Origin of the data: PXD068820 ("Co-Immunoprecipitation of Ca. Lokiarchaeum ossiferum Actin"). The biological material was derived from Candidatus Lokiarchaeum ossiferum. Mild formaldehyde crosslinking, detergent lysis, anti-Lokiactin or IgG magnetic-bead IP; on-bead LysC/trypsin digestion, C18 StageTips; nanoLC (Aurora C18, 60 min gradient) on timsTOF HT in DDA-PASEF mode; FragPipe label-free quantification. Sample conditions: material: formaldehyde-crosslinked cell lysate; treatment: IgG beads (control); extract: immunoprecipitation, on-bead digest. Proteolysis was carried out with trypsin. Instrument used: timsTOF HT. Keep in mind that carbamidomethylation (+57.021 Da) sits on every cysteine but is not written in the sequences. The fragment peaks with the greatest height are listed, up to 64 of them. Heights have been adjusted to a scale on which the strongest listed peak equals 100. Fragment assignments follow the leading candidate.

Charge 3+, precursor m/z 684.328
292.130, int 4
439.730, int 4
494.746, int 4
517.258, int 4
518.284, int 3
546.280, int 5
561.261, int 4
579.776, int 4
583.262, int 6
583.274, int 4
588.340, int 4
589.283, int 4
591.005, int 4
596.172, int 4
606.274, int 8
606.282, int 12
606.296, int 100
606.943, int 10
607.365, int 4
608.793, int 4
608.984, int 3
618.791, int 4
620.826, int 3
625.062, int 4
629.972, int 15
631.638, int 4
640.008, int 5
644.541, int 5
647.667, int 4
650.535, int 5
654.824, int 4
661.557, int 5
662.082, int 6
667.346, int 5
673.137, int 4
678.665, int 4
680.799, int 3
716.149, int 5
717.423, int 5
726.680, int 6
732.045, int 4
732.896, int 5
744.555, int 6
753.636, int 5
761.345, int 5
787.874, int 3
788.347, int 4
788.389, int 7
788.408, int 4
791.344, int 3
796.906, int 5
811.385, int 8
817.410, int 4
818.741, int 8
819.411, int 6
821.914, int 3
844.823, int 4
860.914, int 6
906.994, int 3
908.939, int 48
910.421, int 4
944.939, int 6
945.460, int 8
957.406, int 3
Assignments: 717.423 is y6; 561.261 is y9++; 667.346 is y11++; 908.939 is y15++; 606.296 is y15+++; 629.972 is y16+++; 494.746 is y8-H2O++; 608.793 is y10-H2O++
Peptide matches:
  YAPEQEVIDECEEIAKK [0.90]
Elemental formula: C88H139N21O33S
Matched intensity: 40%
Bond coverage: 5 of 16
Residues whose order the peaks leave open: P3-E6, V7-I8, D9-C11, E12-K17